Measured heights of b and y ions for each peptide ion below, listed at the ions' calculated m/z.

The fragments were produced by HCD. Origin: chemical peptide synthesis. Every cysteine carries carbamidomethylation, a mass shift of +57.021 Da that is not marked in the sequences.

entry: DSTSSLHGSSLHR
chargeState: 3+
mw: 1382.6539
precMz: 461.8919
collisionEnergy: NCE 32
mz_array: [175.119, 203.066, 312.178, 328.677, 397.207, 425.262, 453.749, 497.265, 512.294, 540.781, 591.305, 599.326, 634.821, 656.347, 793.406, 906.490, 993.522]
intensity_array: [22, 18, 10, 3, 93, 4, 13, 28, 10, 70, 57, 18, 9, 100, 45, 5, 3]
assignment: ["y1", "b2", "y2", "y6^2+", "y7^2+", "y3", "y8^2+", "y9^2+", "y4", "y10^2+", "y11^2+", "y5", "y12^2+", "y6", "y7", "y8", "y9"]

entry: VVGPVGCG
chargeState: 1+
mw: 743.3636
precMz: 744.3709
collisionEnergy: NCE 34
mz_array: [199.144, 236.070, 256.166, 293.091, 353.218, 392.160, 452.287, 489.213, 509.308, 546.234, 645.302, 669.339]
intensity_array: [4, 20, 8, 38, 27, 6, 10, 51, 6, 100, 8, 4]
assignment: ["b2", "y2", "b3", "y3", "b4", "y4", "b5", "y5", "b6", "y6", "y7", "b7"]

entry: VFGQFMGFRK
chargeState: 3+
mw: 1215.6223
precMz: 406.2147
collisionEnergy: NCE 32
mz_array: [147.113, 247.144, 303.214, 393.210, 450.282, 485.750, 507.304, 638.344, 785.413, 913.471, 970.493]
intensity_array: [48, 13, 11, 13, 14, 24, 100, 75, 97, 8, 25]
assignment: ["y1", "b2", "y2", "y6^2+", "y3", "y8^2+", "y4", "y5", "y6", "y7", "y8"]

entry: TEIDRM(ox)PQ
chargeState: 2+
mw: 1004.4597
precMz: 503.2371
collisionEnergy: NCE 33
mz_array: [147.076, 231.098, 244.129, 388.192, 547.266, 615.310, 662.293, 762.345, 775.377, 904.419]
intensity_array: [10, 94, 43, 7, 11, 11, 55, 19, 100, 7]
assignment: ["y1", "b2", "y2", "y6^2+", "y4", "b5", "y5", "b6", "y6", "y7"]

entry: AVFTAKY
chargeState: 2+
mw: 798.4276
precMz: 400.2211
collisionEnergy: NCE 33
mz_array: [171.113, 182.081, 310.176, 315.168, 318.181, 381.213, 419.229, 482.261, 629.329, 728.398]
intensity_array: [55, 32, 100, 4, 2, 46, 1, 44, 45, 2]
assignment: ["b2", "y1", "y2", "y5^2+", "b3", "y3", "b4", "y4", "y5", "y6"]

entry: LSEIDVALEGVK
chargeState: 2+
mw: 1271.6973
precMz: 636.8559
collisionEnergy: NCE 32
mz_array: [147.113, 201.123, 246.181, 303.203, 330.166, 432.245, 443.250, 472.277, 545.329, 558.277, 616.366, 715.435, 728.383, 830.462, 943.546, 1072.589, 1159.620]
intensity_array: [7, 29, 2, 22, 32, 19, 3, 1, 23, 3, 53, 34, 2, 100, 52, 36, 35]
assignment: ["y1", "b2", "y2", "y3", "b3", "y4", "b4", "y9^2+", "y5", "b5", "y6", "y7", "b7", "y8", "y9", "y10", "y11"]

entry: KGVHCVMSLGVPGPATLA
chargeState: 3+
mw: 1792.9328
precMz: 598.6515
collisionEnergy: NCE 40
mz_array: [186.124, 203.139, 285.192, 291.644, 304.187, 341.179, 406.699, 422.251, 450.215, 472.277, 506.757, 535.268, 582.282, 584.802, 626.351, 633.328, 661.839, 681.350, 710.365, 812.391, 899.423, 1012.507, 1069.528, 1168.597, 1322.671]
intensity_array: [9, 72, 6, 12, 4, 24, 13, 36, 37, 10, 16, 100, 27, 40, 25, 4, 13, 36, 6, 27, 33, 16, 88, 75, 4]
assignment: ["b2", "y2", "b3", "b5^2+", "y3", "b6^2+", "b7^2+", "b4", "b8^2+", "y5", "b9^2+", "b10^2+", "b5", "b11^2+", "y7", "b12^2+", "b13^2+", "b6", "b14^2+", "b7", "b8", "b9", "b10", "b11", "b13"]

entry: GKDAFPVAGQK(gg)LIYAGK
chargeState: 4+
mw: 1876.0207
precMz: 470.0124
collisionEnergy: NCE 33
mz_array: [147.113, 186.124, 204.134, 260.132, 275.171, 301.151, 308.658, 372.188, 405.216, 438.235, 453.774, 517.803, 519.256, 546.314, 551.319, 581.833, 607.320, 616.309, 631.367, 664.403, 679.893, 715.377, 786.414, 906.541, 971.495, 1091.621, 1162.658]
intensity_array: [26, 17, 55, 4, 56, 12, 60, 18, 2, 100, 3, 8, 91, 13, 55, 22, 3, 29, 6, 40, 8, 14, 3, 20, 3, 6, 7]
assignment: ["y1", "b2", "y2", "b5^2+", "y3", "b3", "b6^2+", "b4", "b11^3+", "y4", "y7^2+", "y8^2+", "b5", "y9^2+", "y5", "y10^2+", "b11^2+", "b6", "y11^2+", "y6", "y12^2+", "b7", "b8", "y7", "b10", "y9", "y10"]